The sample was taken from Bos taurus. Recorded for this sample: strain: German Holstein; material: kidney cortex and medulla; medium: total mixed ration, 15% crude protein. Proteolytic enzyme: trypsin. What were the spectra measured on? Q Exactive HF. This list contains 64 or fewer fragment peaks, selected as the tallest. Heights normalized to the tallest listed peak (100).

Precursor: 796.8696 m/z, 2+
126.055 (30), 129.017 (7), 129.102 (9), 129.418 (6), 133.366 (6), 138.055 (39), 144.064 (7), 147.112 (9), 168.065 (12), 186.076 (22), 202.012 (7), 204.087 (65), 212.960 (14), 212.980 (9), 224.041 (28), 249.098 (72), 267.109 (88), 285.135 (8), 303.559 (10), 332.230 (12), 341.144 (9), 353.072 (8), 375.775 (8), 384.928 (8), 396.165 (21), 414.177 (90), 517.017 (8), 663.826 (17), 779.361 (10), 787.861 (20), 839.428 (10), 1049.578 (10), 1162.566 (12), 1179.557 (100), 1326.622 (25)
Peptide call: EHFPNEFTSGDGKK [highly likely]
Elemental formula: C70H101N19O24
Explained intensity: 60%
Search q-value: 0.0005
Protein match: Beta-ureidopropionase (UPB1, A7MBE8)
Residues: 292-305
Observed mass: 1591.725 Da
Order taken from the database: E1-H2, P4-E6, F7-D11, G12-K13
Peaks accounted for: 129.102 is y_1-H2O, 147.112 is y_1, 249.098 is b_2-H2O, 267.109 is b_2, 285.135 is int(HF), 332.230 is y_3, 341.144 is int(PNE), 396.165 is b_3-H2O, 414.177 is b_3, 663.826 is y_12^2+, 787.861 is parent-H2O^2+, 839.428 is y_8, 1179.557 is y_11, 1326.622 is y_12